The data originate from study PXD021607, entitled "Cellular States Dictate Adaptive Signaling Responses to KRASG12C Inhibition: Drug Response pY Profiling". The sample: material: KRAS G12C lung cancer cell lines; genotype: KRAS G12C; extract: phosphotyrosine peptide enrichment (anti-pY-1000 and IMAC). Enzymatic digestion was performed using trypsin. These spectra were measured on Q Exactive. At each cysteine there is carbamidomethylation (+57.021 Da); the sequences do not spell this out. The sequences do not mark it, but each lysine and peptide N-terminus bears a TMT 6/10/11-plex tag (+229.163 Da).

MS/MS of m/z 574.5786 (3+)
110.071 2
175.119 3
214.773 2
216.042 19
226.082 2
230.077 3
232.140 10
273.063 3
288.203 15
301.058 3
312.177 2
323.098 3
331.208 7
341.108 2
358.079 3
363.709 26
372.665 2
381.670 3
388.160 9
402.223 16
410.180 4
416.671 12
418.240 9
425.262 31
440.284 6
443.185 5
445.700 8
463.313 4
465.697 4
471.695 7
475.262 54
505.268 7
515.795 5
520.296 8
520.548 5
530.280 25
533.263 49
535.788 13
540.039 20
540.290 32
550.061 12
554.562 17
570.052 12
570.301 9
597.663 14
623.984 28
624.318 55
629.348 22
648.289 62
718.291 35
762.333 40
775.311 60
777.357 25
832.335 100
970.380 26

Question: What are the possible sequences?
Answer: {"DGMDNQGGY[Phospho]GSVGR": "99%"}

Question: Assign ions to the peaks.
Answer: {"y1": 175.12, "imm(Y(ph))": 216.04, "internal DN": 230.08, "y2": 232.14, "internal GY[Phospho]-CO": 273.06, "internal GY[Phospho]": 301.06, "y3": 331.21, "internal GGY[Phospho]": 358.08, "y7++": 388.16, "b2": 402.22, "y8++": 416.67, "y4": 418.24, "y9-H2O++": 471.70, "y5": 475.26, "a3": 505.27, "b3": 533.26, "b4": 648.29, "y6": 718.29, "b5": 762.33, "y7": 775.31, "y8": 832.34}

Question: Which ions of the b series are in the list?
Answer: b2, b3, b4 and b5.

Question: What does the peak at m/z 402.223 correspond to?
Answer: m/z 402.223 = b2; the first 2 residues (DG), charge 1+.